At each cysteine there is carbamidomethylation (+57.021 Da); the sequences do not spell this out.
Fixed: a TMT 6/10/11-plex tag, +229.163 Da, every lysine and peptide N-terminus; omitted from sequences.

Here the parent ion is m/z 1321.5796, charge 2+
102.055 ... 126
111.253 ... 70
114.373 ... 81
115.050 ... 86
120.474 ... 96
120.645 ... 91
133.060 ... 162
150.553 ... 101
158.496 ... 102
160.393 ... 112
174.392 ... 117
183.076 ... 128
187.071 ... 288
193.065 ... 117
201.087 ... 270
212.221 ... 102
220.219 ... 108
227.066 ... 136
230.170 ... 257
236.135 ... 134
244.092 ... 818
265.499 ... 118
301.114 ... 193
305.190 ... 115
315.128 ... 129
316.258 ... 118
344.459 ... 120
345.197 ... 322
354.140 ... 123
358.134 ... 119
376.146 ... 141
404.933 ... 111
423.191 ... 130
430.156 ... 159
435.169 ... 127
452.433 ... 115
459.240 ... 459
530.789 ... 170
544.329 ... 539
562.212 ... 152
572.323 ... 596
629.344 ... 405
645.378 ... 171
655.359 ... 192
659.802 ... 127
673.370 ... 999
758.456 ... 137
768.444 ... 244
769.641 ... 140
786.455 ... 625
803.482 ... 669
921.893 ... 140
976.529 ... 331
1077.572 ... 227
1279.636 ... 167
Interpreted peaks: 133.060: y1 +N, 376.146: y4 +GGE, 562.212: y6 +GE, 345.197: b1 +D, 459.240: b2 +N, 572.323: b3 +L, 673.370: b4 +T, 786.455: b5 +L, 976.529: b6 +W(+3.99), 1077.572: b7 +T, 1279.636: b9 +SD, 115.050: y1-H2O, 244.092: y2-H2O, 301.114: y3-H2O, 358.134: y4-H2O, 655.359: b4-H2O, 768.444: b5-H2O, 544.329: a3, 645.378: a4, 758.456: a5, 183.076: internal EA-H2O, 187.071: internal GE, 201.087: internal EA, 315.128: internal AGEG, 430.156: internal QGDE, 102.055: Imm-E, 230.170: cleaved tag
Match: DNLTLW(+3.99)TSDTQGDEAEAGEGGEN, probability 90%
Calculated mass: 2641.1466 Da | Bond coverage: 11 of 22 | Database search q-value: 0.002 | Protein match: 14-3-3 protein zeta/delta (Ywhaz, P63101) | Organism: Mus musculus

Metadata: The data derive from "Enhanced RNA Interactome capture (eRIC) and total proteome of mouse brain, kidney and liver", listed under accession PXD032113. The sample is from Mus musculus. Recorded for this sample: strain: C57BL/6J; genotype: wild type. enzyme=trypsin. Measured on Orbitrap Fusion Lumos.